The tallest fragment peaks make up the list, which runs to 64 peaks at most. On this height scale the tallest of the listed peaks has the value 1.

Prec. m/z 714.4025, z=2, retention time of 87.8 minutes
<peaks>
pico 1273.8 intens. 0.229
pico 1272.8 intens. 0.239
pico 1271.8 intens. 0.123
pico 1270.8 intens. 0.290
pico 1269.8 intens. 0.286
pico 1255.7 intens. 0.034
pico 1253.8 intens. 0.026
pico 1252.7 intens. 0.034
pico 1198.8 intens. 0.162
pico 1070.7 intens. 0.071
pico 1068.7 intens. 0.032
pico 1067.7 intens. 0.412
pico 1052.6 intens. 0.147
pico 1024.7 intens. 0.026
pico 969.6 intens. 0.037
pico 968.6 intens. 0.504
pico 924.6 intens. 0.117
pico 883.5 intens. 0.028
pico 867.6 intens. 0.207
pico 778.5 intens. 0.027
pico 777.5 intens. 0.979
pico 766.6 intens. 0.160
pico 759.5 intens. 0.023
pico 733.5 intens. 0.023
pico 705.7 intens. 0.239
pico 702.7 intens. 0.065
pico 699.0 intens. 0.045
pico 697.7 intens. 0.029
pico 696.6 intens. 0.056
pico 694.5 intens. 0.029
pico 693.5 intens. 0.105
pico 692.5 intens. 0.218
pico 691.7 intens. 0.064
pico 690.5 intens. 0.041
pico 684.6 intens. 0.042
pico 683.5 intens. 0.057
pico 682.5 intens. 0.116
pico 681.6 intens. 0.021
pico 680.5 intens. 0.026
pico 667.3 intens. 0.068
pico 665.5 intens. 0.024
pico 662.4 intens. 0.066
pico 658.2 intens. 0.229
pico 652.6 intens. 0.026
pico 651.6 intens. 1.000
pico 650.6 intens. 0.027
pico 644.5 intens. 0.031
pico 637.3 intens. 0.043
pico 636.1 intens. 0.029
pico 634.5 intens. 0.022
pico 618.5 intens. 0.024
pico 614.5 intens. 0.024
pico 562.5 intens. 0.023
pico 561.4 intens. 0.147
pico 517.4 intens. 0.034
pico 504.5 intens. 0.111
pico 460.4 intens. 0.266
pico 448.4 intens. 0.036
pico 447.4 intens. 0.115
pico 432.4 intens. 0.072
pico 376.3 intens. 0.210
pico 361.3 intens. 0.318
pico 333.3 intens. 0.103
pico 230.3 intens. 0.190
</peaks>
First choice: (+229.16)-MVTTDFQK(+229.16)
Certainty: 0.99
Mods: a TMT 6/10/11-plex tag on the N-terminus and a TMT 6/10/11-plex tag on K8
Elemental formula: C58[13C]8H108N12[15N]2O18S
Calculated monoisotopic mass: 1426.7896 Da
Intensity explained: 61%
Backbone bonds with an ion: 7 of 7
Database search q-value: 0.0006
Taxon: Homo sapiens
Specificity: one end was not made by the enzyme
Labelled peaks: 376.3 y1, 504.5 y2, 651.6 y3, 766.6 y4, 867.6 y5, 968.6 y6, 1067.7 y7, 361.3 b1, 460.4 b2, 561.4 b3, 662.4 b4, 777.5 b5, 924.6 b6, 1052.6 b7, 644.5 b4-H2O, 759.5 b5-H2O, 333.3 a1, 432.4 a2, 705.7 p-H2O^2, 562.5 b3+i, 652.6 y3+i, 778.5 b5+i, 969.6 y6+i, 1068.7 y7+i

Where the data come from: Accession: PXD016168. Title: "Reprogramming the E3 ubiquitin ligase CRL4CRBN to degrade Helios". Taxonomy: Homo sapiens. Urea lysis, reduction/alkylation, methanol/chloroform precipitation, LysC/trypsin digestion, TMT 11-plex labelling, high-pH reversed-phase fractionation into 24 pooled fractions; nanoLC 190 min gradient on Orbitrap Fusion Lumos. Sample details: run type: fraction series; strain: Jurkat; material: cells; health: T-cell acute lymphoblastic leukemia cell line; time: 4 hours; tmt channels: vehicle (DMSO) x3, ALV1 1 µM, ALV2 1 µM; fraction: 19. Digestion: trypsin. Fragment spectra were generated by CID and measured on Orbitrap Fusion Lumos. Low-resolution MS/MS; allow 0.5 m/z on fragment masses.